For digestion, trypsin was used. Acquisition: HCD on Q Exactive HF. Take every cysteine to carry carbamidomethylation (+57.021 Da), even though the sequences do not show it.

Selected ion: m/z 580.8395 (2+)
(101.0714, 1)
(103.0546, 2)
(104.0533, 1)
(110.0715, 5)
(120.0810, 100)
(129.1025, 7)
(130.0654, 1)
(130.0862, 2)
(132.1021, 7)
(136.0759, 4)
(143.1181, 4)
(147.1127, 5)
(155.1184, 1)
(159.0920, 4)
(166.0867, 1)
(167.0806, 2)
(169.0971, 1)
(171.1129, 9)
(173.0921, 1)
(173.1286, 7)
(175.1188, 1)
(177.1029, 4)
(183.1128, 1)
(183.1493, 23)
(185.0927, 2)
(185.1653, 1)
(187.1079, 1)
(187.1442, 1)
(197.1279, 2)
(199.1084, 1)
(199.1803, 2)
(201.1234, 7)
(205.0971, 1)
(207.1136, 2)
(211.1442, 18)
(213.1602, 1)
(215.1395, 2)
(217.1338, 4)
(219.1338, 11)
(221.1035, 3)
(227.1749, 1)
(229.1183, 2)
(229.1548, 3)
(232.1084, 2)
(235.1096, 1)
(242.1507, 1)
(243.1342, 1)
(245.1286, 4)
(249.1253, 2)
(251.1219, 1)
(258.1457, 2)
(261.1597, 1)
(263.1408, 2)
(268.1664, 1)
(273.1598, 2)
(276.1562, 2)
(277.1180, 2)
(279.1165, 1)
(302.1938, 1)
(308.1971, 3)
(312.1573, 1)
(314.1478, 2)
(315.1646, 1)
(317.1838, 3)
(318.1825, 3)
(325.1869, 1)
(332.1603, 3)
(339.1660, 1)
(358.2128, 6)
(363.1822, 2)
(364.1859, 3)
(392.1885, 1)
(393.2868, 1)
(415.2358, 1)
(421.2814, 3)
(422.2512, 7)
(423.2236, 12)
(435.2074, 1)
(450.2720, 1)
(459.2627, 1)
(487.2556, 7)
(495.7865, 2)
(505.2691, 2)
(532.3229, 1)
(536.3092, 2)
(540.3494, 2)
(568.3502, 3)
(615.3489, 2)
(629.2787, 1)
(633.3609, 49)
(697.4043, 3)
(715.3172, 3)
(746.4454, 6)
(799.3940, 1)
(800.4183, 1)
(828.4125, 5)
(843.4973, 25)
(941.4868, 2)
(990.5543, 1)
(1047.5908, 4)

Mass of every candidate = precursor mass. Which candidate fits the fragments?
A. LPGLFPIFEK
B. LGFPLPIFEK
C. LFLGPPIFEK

B.

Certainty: 0.99
Fragment annotation:
120.08	imm(F)
129.10	y1-H2O
130.09	y1-NH3
143.12	a2
147.11	y1
171.11	b2
177.10	internal-GF-CO
183.15	internal-PL-CO
205.10	internal-GF
211.14	internal-PL
217.13	internal-FP-CO
245.13	internal-FP
249.13	internal-FE-CO
258.15	y2-H2O
261.16	internal-IF
276.16	y2
277.12	internal-FE
308.20	internal-PLP
317.18	y5++
318.18	b3
358.21	internal-FPL
415.24	b4
421.28	internal-PLPI
422.25	y7++
423.22	y3
487.26	internal-PIFE
495.79	y8++
536.31	y4
568.35	internal-PLPIF
615.35	y5-H2O
633.36	y5
746.45	y6
843.50	y7
1047.59	y9